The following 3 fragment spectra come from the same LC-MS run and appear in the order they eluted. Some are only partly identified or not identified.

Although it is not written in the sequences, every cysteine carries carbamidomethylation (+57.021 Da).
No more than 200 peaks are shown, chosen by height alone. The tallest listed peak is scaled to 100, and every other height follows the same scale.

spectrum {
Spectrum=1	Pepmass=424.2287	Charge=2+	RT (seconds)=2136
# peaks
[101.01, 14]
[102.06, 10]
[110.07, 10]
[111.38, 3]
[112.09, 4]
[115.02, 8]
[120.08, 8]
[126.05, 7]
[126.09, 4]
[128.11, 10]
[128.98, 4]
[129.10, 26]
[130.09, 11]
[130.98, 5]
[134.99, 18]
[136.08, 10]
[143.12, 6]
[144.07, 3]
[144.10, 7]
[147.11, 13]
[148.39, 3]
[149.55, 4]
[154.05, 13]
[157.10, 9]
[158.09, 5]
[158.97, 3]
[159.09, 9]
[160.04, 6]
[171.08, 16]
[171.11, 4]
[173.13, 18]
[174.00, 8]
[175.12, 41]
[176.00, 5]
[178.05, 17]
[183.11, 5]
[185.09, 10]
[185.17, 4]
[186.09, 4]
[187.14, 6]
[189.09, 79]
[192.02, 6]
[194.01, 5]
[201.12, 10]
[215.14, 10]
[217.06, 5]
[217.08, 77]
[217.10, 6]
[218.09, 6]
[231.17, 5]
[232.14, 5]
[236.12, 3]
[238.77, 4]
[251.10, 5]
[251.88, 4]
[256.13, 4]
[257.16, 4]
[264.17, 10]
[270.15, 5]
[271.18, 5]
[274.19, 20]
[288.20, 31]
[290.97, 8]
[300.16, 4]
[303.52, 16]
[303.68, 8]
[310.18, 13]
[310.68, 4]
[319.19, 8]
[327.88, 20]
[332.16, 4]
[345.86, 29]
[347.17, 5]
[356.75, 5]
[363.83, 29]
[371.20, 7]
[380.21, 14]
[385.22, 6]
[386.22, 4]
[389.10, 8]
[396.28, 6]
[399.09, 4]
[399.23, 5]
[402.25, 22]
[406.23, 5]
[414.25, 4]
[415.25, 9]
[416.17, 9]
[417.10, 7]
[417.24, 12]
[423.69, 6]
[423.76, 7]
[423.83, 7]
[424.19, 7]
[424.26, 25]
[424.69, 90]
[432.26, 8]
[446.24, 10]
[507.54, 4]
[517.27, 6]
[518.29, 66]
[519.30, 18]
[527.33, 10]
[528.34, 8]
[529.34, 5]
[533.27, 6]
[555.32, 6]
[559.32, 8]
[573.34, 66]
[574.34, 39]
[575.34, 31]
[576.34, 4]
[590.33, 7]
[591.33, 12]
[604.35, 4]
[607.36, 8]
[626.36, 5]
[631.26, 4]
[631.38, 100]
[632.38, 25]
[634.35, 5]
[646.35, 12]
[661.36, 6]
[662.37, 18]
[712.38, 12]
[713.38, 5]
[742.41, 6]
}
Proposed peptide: SEITELR - very likely, 85%; alternatively something else - long shot, 15%
Molecular formula: C35H62N10O14
Error: -2.2 ppm
Matched intensity: 30%
Bonds covered: 5 of 6
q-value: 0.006
Neutral mass: 846.443 Da
Marked peaks: 102.06 E immonium, 112.09 R-17 immonium, 158.09 y(1)-17, 175.12 y(1), 189.09 a(2), 217.08 b(2), 218.09 b(2) isotope, 271.18 y(2)-17, 288.20 y(2), 417.24 y(3), 518.29 y(4), 519.30 y(4) isotope, 631.38 y(5), 632.38 y(5) isotope, 742.41 y(6)-18

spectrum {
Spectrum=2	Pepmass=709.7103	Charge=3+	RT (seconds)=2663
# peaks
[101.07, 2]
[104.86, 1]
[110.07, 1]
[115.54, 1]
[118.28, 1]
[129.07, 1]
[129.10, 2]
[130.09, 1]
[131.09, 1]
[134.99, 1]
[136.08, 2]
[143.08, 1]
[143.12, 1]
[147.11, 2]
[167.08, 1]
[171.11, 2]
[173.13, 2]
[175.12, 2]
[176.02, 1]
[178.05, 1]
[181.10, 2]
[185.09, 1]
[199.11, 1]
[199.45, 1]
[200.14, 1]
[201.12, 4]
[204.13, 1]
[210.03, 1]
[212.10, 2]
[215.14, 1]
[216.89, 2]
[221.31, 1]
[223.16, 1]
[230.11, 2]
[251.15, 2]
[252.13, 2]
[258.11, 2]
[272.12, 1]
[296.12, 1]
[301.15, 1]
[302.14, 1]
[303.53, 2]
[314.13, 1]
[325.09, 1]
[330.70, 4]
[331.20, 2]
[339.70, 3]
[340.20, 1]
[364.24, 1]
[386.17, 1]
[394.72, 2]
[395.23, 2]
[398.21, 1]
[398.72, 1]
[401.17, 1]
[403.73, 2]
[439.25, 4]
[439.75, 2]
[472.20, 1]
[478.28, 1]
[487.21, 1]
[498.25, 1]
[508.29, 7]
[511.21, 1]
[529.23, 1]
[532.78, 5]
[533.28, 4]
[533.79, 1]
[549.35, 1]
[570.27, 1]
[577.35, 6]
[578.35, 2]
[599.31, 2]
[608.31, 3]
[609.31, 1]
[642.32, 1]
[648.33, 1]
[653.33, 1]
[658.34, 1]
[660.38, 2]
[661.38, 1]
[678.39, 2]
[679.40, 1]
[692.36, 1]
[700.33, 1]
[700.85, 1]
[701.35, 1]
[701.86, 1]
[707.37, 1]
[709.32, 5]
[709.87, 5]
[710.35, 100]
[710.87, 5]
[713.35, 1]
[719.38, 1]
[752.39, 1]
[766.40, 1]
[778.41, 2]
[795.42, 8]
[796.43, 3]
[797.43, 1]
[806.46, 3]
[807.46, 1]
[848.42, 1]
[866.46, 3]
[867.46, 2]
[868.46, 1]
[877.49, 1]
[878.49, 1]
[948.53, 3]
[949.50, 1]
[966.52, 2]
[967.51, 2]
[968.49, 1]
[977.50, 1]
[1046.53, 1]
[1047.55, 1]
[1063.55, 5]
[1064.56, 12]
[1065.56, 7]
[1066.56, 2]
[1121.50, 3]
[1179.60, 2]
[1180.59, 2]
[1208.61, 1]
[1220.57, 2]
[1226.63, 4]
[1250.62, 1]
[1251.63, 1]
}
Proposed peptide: unknown
Neutral mass: 2126.109 Da

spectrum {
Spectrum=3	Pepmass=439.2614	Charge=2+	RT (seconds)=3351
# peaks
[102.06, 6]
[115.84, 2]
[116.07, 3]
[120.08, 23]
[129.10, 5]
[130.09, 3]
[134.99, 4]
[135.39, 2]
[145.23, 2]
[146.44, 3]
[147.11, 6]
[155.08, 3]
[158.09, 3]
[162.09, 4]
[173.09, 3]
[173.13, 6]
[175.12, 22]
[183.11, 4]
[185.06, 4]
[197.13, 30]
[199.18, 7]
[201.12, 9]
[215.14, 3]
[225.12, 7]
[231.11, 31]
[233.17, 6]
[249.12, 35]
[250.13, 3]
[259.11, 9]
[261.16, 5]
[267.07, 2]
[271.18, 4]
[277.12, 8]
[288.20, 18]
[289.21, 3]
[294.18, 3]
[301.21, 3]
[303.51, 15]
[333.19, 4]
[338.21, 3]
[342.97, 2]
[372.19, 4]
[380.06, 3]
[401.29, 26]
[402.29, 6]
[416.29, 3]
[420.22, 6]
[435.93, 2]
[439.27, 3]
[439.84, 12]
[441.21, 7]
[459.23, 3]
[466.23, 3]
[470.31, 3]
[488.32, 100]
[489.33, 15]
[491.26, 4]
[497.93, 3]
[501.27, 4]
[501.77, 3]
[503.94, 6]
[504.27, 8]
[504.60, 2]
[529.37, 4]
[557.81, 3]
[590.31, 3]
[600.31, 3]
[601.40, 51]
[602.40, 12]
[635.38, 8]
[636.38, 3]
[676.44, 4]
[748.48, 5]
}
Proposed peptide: EIFLSLR - likely, 65%; alternatively EIFSLLR - long shot, 15%; alternatively something else - long shot, 20%
The peaks leave doubt about the order of one residue pair.
Neutral mass: 876.508 Da
Marked peaks (top candidate): 102.06 a(1), 120.08 F immonium, 158.09 y(1)-17, 175.12 y(1), 215.14 a(2), 225.12 b(2)-18, 271.18 y(2)-17, 288.20 y(2), 289.21 y(2) isotope, 372.19 b(3)-18, 470.31 y(4)-18, 488.32 y(4), 489.33 y(4) isotope, 590.31 b(5), 635.38 y(5), 636.38 y(5) isotope, 748.48 y(6)

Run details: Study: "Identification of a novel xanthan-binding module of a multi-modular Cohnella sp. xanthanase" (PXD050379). Material from Cohnella sp. was analysed. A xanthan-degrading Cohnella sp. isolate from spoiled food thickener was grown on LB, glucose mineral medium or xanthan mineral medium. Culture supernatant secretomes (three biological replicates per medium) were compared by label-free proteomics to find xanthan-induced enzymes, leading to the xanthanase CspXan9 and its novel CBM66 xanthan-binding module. Sample details: strain: 56 VKM B-36720; genome: JAZDQE000000000; material: culture supernatant (secretome); extract: in-gel tryptic digest. The protease here was trypsin. Peptides were fragmented with HCD and the spectra were recorded on Q Exactive HF.